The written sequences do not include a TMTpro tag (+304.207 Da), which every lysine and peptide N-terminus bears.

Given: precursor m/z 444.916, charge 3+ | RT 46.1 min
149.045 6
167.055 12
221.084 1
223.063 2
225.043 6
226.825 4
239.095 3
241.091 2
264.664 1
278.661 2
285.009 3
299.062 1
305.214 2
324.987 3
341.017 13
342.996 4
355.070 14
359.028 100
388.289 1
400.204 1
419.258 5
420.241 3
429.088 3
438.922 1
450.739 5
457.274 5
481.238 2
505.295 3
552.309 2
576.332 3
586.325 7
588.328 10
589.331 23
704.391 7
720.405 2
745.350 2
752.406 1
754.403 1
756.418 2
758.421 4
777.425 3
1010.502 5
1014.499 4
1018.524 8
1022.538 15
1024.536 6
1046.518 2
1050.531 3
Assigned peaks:
720.405: y6
777.425: y7 +G
419.258: b1 +N
278.661: b2^2 +H
400.204: b5^2 +GGE
305.214: cleaved tag
Top candidate: NHGGEFVLR (prob. 90%)
Modifications: only the fixed ones
Molecular formula: C53[13C]7H94N16[15N]2O16
Calculated mass: 1331.7271 Da
Backbone bonds with an ion: 4 of 8
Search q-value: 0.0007
Observed mass: 1331.726 Da
Order taken from the database: G4-E5, F6-R9

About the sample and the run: Proteolysis was carried out with trypsin. The instrument used was Orbitrap Fusion Lumos.